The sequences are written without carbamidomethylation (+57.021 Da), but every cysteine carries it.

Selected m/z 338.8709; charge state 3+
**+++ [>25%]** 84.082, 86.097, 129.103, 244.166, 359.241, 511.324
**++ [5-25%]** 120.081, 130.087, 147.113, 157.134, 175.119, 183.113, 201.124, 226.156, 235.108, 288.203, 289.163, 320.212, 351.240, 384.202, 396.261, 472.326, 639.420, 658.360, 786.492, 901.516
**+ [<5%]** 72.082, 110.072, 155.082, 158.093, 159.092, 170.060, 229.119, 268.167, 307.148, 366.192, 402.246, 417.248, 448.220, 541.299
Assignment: LDFKGPLPK
ID confidence: 99%
Modified residues: none
Molecular formula: C49H79N11O12
Monoisotopic mass: 1013.5910 Da
Precursor mass error: -0.1 ppm
Intensity explained: 70%
Bond coverage: 7 of 8
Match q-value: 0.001
Precursor neutral mass: 1013.591 Da
Residues the ladder does not order: G5-P6
Ions assigned:
86.097	immonium L/I
244.166	y2
129.103	y1-H2O
511.324	y5
84.082	immonium K-NH3
120.081	immonium F
639.420	y6
147.113	y1
226.156	y2-H2O
396.261	internal KGPL
786.492	y7
658.360	b6
901.516	y8
201.124	a2
130.087	y1-NH3
320.212	y6++
155.082	internal GP
448.220	internal DFKG
268.167	internal GPL
229.119	b2

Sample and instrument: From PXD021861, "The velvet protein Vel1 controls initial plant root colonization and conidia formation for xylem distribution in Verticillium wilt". The specimen is from Verticillium dahliae JR2. Protease for the digest: trypsin. Source instrument: Q Exactive HF. Multiply charged fragments may be listed at their singly charged m/z, since the data were charge-deconvoluted.